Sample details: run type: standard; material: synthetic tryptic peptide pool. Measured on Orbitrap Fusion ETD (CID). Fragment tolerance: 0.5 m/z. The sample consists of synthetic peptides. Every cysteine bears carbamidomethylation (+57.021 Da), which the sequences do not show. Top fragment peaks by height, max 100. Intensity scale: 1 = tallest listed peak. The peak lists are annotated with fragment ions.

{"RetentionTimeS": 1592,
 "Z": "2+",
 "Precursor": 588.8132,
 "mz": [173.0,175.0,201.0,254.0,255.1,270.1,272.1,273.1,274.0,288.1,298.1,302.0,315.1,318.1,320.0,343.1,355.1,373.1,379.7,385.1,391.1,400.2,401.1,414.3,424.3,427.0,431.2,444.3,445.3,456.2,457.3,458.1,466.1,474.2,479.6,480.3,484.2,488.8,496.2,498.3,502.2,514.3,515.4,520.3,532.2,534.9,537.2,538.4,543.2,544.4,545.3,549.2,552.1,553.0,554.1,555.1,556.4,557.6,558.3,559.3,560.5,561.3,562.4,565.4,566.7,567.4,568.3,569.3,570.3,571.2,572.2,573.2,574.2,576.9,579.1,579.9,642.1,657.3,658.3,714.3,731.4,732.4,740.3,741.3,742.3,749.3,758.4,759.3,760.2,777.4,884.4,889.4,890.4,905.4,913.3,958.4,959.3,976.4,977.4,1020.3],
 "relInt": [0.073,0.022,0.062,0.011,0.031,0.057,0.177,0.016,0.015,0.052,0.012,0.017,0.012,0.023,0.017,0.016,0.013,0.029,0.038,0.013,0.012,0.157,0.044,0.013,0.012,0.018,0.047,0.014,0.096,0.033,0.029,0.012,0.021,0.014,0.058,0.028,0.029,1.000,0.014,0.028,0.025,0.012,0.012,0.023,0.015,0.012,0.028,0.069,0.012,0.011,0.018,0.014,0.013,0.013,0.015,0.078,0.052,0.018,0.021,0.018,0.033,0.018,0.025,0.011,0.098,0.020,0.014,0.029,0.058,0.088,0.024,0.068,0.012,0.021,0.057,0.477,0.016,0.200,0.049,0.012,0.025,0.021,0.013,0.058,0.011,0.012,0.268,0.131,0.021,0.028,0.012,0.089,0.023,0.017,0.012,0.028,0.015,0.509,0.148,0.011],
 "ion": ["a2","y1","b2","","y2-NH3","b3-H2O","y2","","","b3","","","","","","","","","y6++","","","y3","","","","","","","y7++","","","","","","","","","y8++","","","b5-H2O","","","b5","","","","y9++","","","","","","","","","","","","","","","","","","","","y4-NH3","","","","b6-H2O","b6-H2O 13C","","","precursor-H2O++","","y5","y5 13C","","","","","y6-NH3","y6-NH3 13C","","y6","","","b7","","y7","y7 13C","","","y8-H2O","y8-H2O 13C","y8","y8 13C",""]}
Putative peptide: TVSMTAWKPR
Chance of being right: 99%
Next best: none close
Modified residues: none; Calculated mass: 1175.6121 Da; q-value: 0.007; Observed mass: 1175.612 Da; Residues whose order the peaks leave open: A6-W7